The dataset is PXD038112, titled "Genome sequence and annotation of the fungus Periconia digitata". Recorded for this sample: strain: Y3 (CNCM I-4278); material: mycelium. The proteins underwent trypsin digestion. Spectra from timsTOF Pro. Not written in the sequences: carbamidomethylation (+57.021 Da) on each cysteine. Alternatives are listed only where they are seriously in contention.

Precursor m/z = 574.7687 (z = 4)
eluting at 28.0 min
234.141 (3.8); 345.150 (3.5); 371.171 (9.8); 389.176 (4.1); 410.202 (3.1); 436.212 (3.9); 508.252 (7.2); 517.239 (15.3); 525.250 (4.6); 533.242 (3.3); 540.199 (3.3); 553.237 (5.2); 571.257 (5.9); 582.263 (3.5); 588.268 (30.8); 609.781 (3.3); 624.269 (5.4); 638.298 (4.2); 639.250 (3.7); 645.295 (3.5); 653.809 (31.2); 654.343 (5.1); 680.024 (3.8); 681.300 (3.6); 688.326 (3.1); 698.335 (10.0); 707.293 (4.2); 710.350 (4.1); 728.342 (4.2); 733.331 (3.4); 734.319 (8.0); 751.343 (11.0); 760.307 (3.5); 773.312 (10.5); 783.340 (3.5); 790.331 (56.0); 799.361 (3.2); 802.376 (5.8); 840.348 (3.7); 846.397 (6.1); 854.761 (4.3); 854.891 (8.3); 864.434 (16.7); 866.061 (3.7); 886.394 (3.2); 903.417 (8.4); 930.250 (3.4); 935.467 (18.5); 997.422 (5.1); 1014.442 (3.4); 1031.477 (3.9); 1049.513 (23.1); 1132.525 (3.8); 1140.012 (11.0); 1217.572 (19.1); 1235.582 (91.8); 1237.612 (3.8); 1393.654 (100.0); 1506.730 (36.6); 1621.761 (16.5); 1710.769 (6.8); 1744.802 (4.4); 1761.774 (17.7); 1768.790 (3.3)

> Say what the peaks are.
y2 +SK	234.141
y4 +HH	508.252
y6 +QD	751.343
y7 +L	864.434
y8 +A	935.467
y9 +N	1049.513
y9++	525.250
y10 +W	1235.582
y11++ +A	653.809
y11+++	436.212
y12 +S	1393.654
y13 +L	1506.730
y14 +D	1621.761
y15++ +S	854.891
b4	389.176
b5 +Q	517.239
b6 +A	588.268
b8 +SD	790.331
b9 +L	903.417
b19+++	688.326
y6-H2O	733.331
y6-NH3	734.319
y9-H2O	1031.477
y10-H2O	1217.572
y10-NH3++	609.781
y11-NH3++	645.295
y14-H2O++	802.376
y15-NH3++	846.397
b4-H2O	371.171
b6-NH3	571.257
b8-NH3	773.312
b9-NH3	886.394

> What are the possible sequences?
* PGFSQASDLSAWNALQDHHSK [very strong]

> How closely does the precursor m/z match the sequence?
Calc. m/z 574.7740, error -9.2 ppm.